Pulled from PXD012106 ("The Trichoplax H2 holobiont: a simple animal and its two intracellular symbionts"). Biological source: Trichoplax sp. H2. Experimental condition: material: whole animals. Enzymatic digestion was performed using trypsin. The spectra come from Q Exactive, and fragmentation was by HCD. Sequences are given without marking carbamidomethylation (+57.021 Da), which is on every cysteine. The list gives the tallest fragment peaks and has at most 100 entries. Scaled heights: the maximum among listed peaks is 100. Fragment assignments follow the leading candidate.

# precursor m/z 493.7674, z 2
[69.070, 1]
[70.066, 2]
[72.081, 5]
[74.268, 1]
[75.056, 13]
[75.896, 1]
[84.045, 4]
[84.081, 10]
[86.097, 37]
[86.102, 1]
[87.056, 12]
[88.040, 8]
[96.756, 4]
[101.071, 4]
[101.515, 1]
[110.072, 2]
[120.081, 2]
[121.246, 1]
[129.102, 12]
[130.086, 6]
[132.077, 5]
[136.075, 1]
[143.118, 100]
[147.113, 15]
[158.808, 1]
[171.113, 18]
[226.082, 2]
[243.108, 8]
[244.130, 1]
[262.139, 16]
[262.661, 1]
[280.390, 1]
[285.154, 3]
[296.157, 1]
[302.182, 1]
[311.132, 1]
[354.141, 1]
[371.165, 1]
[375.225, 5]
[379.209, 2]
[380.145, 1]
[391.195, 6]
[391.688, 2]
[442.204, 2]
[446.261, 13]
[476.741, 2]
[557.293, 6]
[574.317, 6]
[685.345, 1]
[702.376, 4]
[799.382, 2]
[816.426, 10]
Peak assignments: 147.113: y1, 262.139: y2, 375.225: y3, 446.261: y4, 574.317: y5, 702.376: y6, 816.426: y7, 171.113: b2, 285.154: b3, 129.102: y1-H2O, 130.086: y1-NH3, 244.130: y2-H2O, 557.293: y5-NH3, 685.345: y6-NH3, 799.382: y7-NH3, 143.118: a2, 243.108: internal NQ, 371.165: internal NQQ, 442.204: internal NQQA, 84.045: imm. Q-NH3, 84.081: imm. K-NH3, 86.097: imm. L/I, 87.056: imm. N, 88.040: imm. D, 101.071: imm. Q
Top hit: GINQQALDK
Estimated confidence: 0.99
Lower-ranked matches: none found
Mods: none
Formula: C41H71N13O15
Monoisotopic mass: 985.5193 Da
Precursor mass error: +1.0 ppm
Bonds covered: 7 of 8
Observed mass: 985.520 Da
Residues whose order the peaks leave open: G1-I2